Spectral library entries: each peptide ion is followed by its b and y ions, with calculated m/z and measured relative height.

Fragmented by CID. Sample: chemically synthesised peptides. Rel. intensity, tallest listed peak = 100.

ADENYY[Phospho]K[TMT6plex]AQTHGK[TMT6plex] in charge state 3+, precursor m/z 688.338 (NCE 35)
"285.682","28" = y3++
"316.114","2" = b3
"336.206","19" = y4++
"376.276","17" = y1
"400.235","4" = y5++
"430.157","4" = b4
"433.297","96" = y2
"435.753","9" = y6++
"570.356","65" = y3
"593.220","39" = b5
"597.258","7" = b7++
"614.382","100" = y7++
"632.776","18" = b8++
"671.404","89" = y4
"696.805","5" = b9++
"735.897","31" = y8++
"747.329","11" = b10++
"799.462","13" = y5
"815.859","31" = b11++
"817.429","14" = y9++
"836.250","5" = b6
"844.369","13" = b12++
"870.500","12" = y6
"874.450","8" = y10++
"938.972","2" = y11++
"1193.508","5" = b7
"1264.545","9" = b8
"1392.603","9" = b9
"1493.651","1" = b10

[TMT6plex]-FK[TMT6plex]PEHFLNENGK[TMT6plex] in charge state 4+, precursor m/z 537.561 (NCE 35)
"274.174","2" = y3++
"366.555","27" = b5+++
"367.752","3" = b2++
"376.276","10" = y1
"377.239","4" = b1
"395.716","8" = y5++
"416.278","71" = b3++
"433.297","44" = y2
"452.258","2" = y6++
"453.273","57" = b7+++
"480.800","18" = b4++
"525.793","16" = y7++
"547.340","37" = y3
"549.329","100" = b5++
"572.315","54" = b10+++
"591.323","11" = b11+++
"622.863","38" = b6++
"658.843","15" = y9++
"676.383","14" = y4
"679.405","74" = b7++
"736.427","9" = b8++
"790.426","21" = y5
"800.948","5" = b9++
"886.480","3" = b11++
"903.510","2" = y6

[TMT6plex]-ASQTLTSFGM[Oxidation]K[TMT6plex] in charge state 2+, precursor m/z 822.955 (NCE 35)
"516.298","100" = b3
"617.346","50" = b4
"730.430","100" = b5
"915.481","50" = y6
"1065.578","50" = b8

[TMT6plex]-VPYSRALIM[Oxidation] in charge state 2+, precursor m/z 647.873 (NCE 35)
"329.239","55" = b1
"508.808","9" = b7++
"565.350","45" = b8++
"903.525","9" = b6
"966.508","100" = y8

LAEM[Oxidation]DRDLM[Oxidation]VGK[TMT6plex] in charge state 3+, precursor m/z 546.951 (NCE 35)
"185.128","3" = b2
"188.642","1" = y1++
"266.686","4" = y3++
"314.171","3" = b3
"340.204","16" = y4++
"366.671","2" = b6++
"376.276","50" = y1
"396.746","7" = y5++
"424.184","3" = b7++
"433.297","72" = y2
"454.260","6" = y6++
"461.206","6" = b4
"480.726","11" = b8++
"532.366","100" = y3
"554.244","29" = b9++
"576.233","5" = b5
"589.824","16" = y8++
"603.778","28" = b10++
"632.289","14" = b11++
"663.341","17" = y9++
"679.401","6" = y4
"727.863","34" = y10++
"732.334","15" = b6
"763.381","10" = y11++
"792.485","1" = y5
"847.361","6" = b7
"960.445","10" = b8
"1107.481","3" = b9

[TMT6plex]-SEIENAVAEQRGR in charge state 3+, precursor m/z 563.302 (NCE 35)
"175.119","4" = y1
"232.140","10" = y2
"258.654","51" = y4++
"317.202","6" = b1
"358.694","8" = y6++
"388.242","2" = y3
"408.228","10" = y7++
"443.746","10" = y8++
"446.245","59" = b2
"500.768","100" = y9++
"516.300","10" = y4
"621.831","55" = y11++
"645.343","8" = y5
"686.352","14" = y12++
"688.371","67" = b4
"716.380","22" = y6
"728.883","25" = b11++
"757.394","57" = b12++
"802.414","39" = b5
"815.448","6" = y7
"873.452","69" = b6
"972.520","14" = b7
"1043.557","6" = b8
"1172.600","20" = b9

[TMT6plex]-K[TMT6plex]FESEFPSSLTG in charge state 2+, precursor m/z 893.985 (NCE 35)
"561.288","21" = y6
"587.428","8" = b1
"613.845","44" = b6++
"662.371","21" = b7++
"705.887","40" = b8++
"708.356","12" = y7
"734.497","8" = b2
"749.403","87" = b9++
"805.945","56" = b10++
"856.469","100" = b11++
"863.539","17" = b3
"950.571","5" = b4
"1079.614","37" = b5
"1226.682","88" = b6
"1410.767","4" = b8
"1497.799","3" = b9

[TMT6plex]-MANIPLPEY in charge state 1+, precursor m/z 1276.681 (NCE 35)
"361.211","2" = b1
"408.177","4" = y3
"432.248","7" = b2
"546.291","51" = b3
"618.313","5" = y5
"659.375","100" = b4
"731.397","2" = y6
"756.428","10" = b5
"869.512","66" = b6
"966.564","1" = b7
"1095.607","24" = b8

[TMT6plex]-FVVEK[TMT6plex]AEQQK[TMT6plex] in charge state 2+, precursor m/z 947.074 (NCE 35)
"376.276","61" = y1
"377.239","56" = b1
"476.307","56" = b2
"504.334","50" = y2
"531.342","5" = b5++
"566.860","8" = b6++
"575.375","38" = b3
"595.369","51" = y6++
"631.381","13" = b7++
"632.393","81" = y3
"659.890","16" = y7++
"695.411","12" = b8++
"704.418","58" = b4
"709.424","29" = y8++
"758.959","86" = y9++
"761.435","45" = y4
"832.473","90" = y5
"1061.676","63" = b5
"1132.713","53" = b6
"1189.730","74" = y6
"1261.756","100" = b7
"1318.773","70" = y7
"1389.814","43" = b8
"1417.842","66" = y8
"1516.910","40" = y9
"1517.873","76" = b9

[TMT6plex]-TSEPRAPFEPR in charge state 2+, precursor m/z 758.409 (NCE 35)
"272.172","47" = y2
"331.218","2" = b1
"418.250","3" = b2
"485.267","10" = y8++
"547.292","32" = b3
"548.283","5" = y4
"558.306","1" = b8++
"622.827","5" = b9++
"645.336","4" = y5
"671.354","4" = b10++
"716.373","6" = y6
"800.446","4" = b5
"871.484","3" = b6
"872.474","1" = y7
"969.526","26" = y8
"1115.605","4" = b8
"1244.647","100" = b9
"1341.700","3" = b10

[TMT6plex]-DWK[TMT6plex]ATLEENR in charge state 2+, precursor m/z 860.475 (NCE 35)
"289.162","6" = y2
"345.197","4" = b1
"418.204","5" = y3
"547.247","1" = y4
"587.355","1" = b6++
"651.877","3" = b7++
"660.331","2" = y5
"688.380","100" = y9++
"716.398","3" = b8++
"761.379","3" = y6
"773.419","9" = b9++
"832.416","8" = y7
"888.534","3" = b3
"959.571","3" = b4
"1060.619","2" = b5
"1173.703","3" = b6
"1189.674","2" = y8
"1302.746","8" = b7
"1375.753","7" = y9
"1431.788","13" = b8
"1545.831","5" = b9

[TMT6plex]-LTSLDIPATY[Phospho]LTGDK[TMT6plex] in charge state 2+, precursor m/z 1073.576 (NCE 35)
"343.254","3" = b1
"376.276","16" = y1
"444.302","4" = b2
"491.303","2" = y2
"531.334","6" = b3
"548.324","4" = y3
"644.418","7" = b4
"649.372","4" = y4
"759.445","100" = b5
"762.456","4" = y5
"872.529","59" = b6
"969.582","2" = b7
"1005.486","4" = y6
"1040.619","23" = b8
"1106.533","5" = y7
"1141.667","2" = b9
"1177.570","12" = y8
"1274.623","68" = y9
"1384.696","1" = b10
"1387.707","32" = y10
"1497.780","2" = b11
"1502.734","8" = y11
"1615.818","3" = y12
"1702.850","3" = y13
"1770.876","11" = b14
"1803.898","3" = y14

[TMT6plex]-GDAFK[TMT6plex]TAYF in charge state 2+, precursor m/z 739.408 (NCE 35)
"287.192","3" = b1
"329.150","3" = y2
"400.187","1" = y3
"402.219","36" = b2
"473.256","7" = b3
"489.295","19" = b5++
"501.234","2" = y4
"503.284","2" = y6++
"539.818","30" = b6++
"575.337","81" = b7++
"620.324","9" = b4
"656.869","100" = b8++
"858.492","7" = y5
"977.582","3" = b5
"1005.561","9" = y6
"1076.598","35" = y7
"1078.630","1" = b6
"1149.667","2" = b7
"1191.625","3" = y8